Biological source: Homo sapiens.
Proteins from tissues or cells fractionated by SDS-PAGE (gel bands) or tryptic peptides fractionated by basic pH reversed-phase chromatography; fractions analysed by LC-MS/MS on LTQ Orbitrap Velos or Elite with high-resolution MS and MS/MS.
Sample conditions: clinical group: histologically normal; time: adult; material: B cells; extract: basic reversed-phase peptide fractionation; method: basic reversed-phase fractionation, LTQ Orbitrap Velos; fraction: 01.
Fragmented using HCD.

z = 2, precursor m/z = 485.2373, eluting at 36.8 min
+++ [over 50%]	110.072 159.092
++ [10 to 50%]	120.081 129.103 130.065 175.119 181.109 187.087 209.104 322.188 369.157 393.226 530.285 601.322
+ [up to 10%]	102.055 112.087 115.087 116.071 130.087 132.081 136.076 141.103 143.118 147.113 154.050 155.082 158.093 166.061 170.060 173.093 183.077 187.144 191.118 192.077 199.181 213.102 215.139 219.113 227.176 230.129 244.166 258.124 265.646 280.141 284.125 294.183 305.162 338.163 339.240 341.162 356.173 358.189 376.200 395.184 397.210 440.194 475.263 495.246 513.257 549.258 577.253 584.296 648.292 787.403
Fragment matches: 159.09 = imm W, 110.07 = imm H, 393.23 = y3+, 530.29 = y4+, 175.12 = y1+, 601.32 = y5+, 209.10 = int(AH), 120.08 = imm F, 369.16 = b3+, 322.19 = y2+, 181.11 = int(AH-CO), 155.08 = a2+, 341.16 = a3+, 280.14 = int(AHA), 158.09 = y1-NH3+, 549.26 = a5+, 305.16 = y2-NH3+, 376.20 = y3-NH3+, 577.25 = b5+, 513.26 = y4-NH3+, 191.12 = int(AF-CO), 183.08 = b2+, 787.40 = y6+, 230.13 = int(AW-CO), 219.11 = int(AF), 112.09 = imm R-NH3, 584.30 = y5-NH3+, 258.12 = int(AW), 265.65 = y4++, 440.19 = b4+, 356.17 = int(HAF), 395.18 = int(WAH), 648.29 = b6+
Top candidate: [Gln->pyro-Glu]-QAWAHAFR (0.99)
From protein: Hepatocyte growth factor-regulated tyrosine kinase substrate (HGS, O14964)
Residues: 113-120
Protein's organism: Homo sapiens
Neutral mass: 968.460 Da